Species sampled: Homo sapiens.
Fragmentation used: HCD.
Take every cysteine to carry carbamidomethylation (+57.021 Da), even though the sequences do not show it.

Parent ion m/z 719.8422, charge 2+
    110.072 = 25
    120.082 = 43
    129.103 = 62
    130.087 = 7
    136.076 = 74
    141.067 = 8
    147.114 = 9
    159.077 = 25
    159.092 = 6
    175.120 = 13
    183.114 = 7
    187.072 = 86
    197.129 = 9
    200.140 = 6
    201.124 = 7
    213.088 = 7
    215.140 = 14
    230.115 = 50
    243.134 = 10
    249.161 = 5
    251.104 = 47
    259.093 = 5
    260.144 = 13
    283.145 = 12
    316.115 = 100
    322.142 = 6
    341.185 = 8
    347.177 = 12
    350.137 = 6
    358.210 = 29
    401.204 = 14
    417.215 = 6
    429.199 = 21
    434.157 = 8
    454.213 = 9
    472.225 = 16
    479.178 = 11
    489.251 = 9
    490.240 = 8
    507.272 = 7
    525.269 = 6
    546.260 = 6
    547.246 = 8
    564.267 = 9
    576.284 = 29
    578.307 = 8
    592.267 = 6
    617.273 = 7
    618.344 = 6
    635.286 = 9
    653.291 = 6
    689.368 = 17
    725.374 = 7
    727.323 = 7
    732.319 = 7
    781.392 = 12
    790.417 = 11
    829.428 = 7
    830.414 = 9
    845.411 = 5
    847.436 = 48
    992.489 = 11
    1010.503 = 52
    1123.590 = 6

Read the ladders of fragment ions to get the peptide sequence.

The 2+ precursor at m/z 719.8422 corresponds to a neutral mass of 1437.670 Da.

We read the y series from the C-terminus, starting from water plus a proton (19.018):
y2 230.115: +211.097 = a gap consistent with N + P
y3 358.210: +128.095 = K
y4 489.251: +131.041 = M
y5 576.284: +87.033 = S
y6 689.368: +113.084 = L/I
y7 790.417: +101.049 = T
y8 847.436: +57.019 = G
y9 1010.503: +163.067 = Y
y10 1123.590: +113.087 = L/I
Delta (MH+ - last y): 315.09 = a gap that this step does not resolve

From a start of one proton (1.007), the b ions read from the N-terminal end:
b ion 187.072: +186.065 = a gap consistent with W, or A + D, or E + G
b ion 316.115: +129.043 = E
b ion 429.199: +113.084 = L/I
b ion 592.267: +163.068 = Y

That gives {186.065}ELYGTLSMK{211.097}; these steps do not settle the rest. Leu and Ile weigh the same, so both are written L.

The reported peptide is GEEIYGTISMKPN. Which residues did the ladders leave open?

GE accounts for the 186.065 gap (calc. 186.064).
PN accounts for the 211.097 gap (calc. 211.096).
Peptide mass: 1437.681 Da (calculated).

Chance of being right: 0.90
Assignments:
| m/z | ion |
|---|---|
| 230.115 | y2 |
| 358.210 | y3 |
| 489.251 | y4 |
| 576.284 | y5 |
| 689.368 | y6 |
| 790.417 | y7 |
| 847.436 | y8 |
| 1010.503 | y9 |
| 1123.590 | y10 |
| 187.072 | b2 |
| 316.115 | b3 |
| 429.199 | b4 |
| 592.267 | b5 |
| 213.088 | y2-NH3 |
| 341.185 | y3-NH3 |
| 472.225 | y4-NH3 |
| 829.428 | y8-H2O |
| 830.414 | y8-NH3 |
| 992.489 | y9-H2O |
| 732.319 | b7-H2O |
| 845.411 | b8-H2O |
| 159.077 | a2 |
| 401.204 | a4 |
| 564.267 | a5 |
| 183.114 | internal IS-H2O |
| 197.129 | internal TI-H2O |
| 201.124 | internal IS |
| 215.140 | internal TI |
| 243.134 | internal EI |
| 259.093 | internal EE |
| 260.144 | internal MK |
| 322.142 | internal YGT |
| 347.177 | internal SMK |
| 136.076 | Y immonium |